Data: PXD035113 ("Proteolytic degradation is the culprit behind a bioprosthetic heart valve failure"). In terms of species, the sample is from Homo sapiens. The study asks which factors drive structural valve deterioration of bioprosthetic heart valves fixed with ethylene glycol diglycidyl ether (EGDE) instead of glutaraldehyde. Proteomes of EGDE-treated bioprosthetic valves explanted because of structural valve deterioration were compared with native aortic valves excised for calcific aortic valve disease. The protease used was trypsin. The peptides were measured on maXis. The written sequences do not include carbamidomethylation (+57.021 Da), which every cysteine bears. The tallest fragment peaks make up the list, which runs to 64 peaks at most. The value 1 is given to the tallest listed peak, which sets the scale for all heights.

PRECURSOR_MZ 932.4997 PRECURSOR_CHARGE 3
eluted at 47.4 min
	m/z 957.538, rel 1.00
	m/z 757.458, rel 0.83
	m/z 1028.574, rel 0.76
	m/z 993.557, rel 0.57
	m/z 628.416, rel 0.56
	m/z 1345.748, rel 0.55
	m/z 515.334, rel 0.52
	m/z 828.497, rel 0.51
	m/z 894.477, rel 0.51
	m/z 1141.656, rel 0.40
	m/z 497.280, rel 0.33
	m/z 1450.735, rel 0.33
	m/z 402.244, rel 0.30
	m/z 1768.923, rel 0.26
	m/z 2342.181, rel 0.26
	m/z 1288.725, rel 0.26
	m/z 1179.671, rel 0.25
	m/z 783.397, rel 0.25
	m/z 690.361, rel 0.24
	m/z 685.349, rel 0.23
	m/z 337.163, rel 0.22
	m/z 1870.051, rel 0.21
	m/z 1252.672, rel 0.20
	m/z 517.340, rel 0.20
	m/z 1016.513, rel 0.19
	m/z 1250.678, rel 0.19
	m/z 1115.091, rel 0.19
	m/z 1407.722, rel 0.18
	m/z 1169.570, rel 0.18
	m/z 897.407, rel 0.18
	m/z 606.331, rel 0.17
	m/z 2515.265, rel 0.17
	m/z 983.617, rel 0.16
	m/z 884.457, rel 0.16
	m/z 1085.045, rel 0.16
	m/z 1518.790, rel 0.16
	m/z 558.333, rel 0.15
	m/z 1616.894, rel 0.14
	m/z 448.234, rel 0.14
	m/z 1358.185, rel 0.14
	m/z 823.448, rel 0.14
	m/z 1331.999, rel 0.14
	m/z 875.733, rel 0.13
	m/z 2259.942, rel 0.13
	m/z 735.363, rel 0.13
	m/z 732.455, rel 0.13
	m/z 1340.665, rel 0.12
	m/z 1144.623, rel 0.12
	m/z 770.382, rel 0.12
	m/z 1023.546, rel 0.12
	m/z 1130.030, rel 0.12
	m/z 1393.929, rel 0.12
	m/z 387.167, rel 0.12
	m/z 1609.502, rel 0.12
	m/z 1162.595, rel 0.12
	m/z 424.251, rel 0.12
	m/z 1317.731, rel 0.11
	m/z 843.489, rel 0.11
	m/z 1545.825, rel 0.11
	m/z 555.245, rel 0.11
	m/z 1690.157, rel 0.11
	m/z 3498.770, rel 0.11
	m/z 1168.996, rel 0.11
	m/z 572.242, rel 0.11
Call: GHAAPILYAVWAEAGFLAEAELLNLR
Estimated probability: 99%
Mods: none
Formula: C131H199N33O35
Monoisotopic mass: 2794.4806 Da
Precursor mass error: -1.2 ppm
Matched intensity: 57%
Protein: Transketolase (TKT, P29401)
Species: Homo sapiens
Residues the ladder does not order: G1-A4, P5-Y8, W11-A12, N24-R26
Matched peaks: b4 at 337.16; internal WAE at 387.17; y3 at 402.24; b10²⁺ at 497.28; y4 at 515.33; internal PILYA at 558.33; y5 at 628.42; b13²⁺ at 690.36; y6 at 757.46; b8 at 823.45; y7 at 828.50; b17²⁺ at 884.46; b9 at 894.48; y8 at 957.54; b10 at 993.56; y9 at 1028.57; y10 at 1141.66; b12 at 1250.68; y11 at 1288.73; y12 at 1345.75; b14 at 1450.74; y14 at 1545.83